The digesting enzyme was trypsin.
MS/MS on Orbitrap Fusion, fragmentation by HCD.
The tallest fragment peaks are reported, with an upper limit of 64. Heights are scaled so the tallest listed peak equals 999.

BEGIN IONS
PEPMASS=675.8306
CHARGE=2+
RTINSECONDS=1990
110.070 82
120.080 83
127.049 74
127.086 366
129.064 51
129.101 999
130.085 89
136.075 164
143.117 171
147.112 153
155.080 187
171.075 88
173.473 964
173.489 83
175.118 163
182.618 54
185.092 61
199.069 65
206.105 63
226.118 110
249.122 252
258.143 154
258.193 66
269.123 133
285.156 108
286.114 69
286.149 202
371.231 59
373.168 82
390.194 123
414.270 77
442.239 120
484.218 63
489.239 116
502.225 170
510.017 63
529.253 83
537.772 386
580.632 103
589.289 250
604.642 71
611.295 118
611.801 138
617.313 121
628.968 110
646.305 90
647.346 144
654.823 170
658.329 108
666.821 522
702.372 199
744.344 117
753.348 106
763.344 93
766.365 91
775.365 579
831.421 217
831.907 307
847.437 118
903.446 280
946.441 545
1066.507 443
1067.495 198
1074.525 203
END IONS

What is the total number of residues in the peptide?
The peptide is 11 residues long.

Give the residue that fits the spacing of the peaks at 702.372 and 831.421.
The distance between the peaks is 129.049, which fits the residue mass of glutamate (E), 129.043.

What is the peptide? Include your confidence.
EFKDELAQNEK (confidence 0.99)

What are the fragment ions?
mz,ion
120.080,Imm-F
129.101,y1-18
130.085,y1-17
147.112,y1
249.122,a2
258.143,y2-18
373.168,y3-17
390.194,y3
502.225,b4-18
537.772,y9^2+
589.289,y5
666.821,precursor-18^2+
702.372,y6
744.344,b6-18
831.421,y7
946.441,y8
1074.525,y9

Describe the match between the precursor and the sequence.
Expected m/z 675.8304; deviation +0.2 ppm.

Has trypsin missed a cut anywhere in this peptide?
Yes, 1; the enzyme did not cut after K3.

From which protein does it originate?
Serine hydroxymethyltransferase (ROHU_013507, A0A498L5W2), residues 564 to 574.

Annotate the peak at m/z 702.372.
At m/z 702.372: y6, corresponding to the last 6 residues (LAQNEK), charge 1+.